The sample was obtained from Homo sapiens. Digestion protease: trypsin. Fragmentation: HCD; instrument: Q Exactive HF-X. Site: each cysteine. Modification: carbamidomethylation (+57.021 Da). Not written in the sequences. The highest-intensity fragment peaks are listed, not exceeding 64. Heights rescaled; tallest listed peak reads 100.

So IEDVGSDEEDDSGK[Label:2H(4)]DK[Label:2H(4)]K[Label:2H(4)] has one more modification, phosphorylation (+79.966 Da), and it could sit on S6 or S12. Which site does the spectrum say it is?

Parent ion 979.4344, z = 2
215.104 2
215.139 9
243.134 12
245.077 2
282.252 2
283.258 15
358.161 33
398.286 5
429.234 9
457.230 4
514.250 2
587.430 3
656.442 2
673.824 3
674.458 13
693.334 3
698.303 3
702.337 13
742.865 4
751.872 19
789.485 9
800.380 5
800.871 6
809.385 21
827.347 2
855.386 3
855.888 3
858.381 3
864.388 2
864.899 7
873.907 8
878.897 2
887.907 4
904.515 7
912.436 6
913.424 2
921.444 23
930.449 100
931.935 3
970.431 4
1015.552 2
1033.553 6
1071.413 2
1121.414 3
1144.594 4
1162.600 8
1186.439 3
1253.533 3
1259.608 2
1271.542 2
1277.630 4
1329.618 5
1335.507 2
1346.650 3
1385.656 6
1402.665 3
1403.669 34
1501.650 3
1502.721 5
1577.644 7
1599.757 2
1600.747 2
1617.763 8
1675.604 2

The fragment evidence, y6 at 674.458, y7 at 789.485 and y10 at 1162.600, agrees with S6 but not with S12. Result: site S6, IEDVGS[Phospho]DEEDDSGK[Label:2H(4)]DK[Label:2H(4)]K[Label:2H(4)].

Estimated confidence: 0.99
Fragment ions:
283.258	y2 +K[Label:2H(4)]K[Label:2H(4)]
398.286	y3 +D
587.430	y5 +GK[Label:2H(4)]
674.458	y6 +S
789.485	y7 +D
904.515	y8 +D
1033.553	y9 +E
1162.600	y10 +E
1277.630	y11 +D
1501.650	y13 +GS[Phospho]
800.871	y14^2 +V
858.381	y15^2 +D
243.134	b2 +IE
358.161	b3 +D
457.230	b4 +V
514.250	b5 +G
1675.604	b15
656.442	y6-18
1015.552	y9-18
1144.594	y10-18
1259.608	y11-18
1346.650	y12-98
673.824	y12-98^2
1403.669	y13-98
702.337	y13-98^2
1502.721	y14-98
751.872	y14-98^2
1617.763	y15-98
809.385	y15-98^2
873.907	y16-98^2
698.303	b7-98
827.347	b8-98
1071.413	b10-98
1186.439	b11-98
1577.644	b15-98
855.386	b16-98^2
215.139	a2
429.234	a4
930.449	precursor-98^2
970.431	precursor-18^2
215.104	int DV
245.077	int ED
855.888	b16-98^2 isotope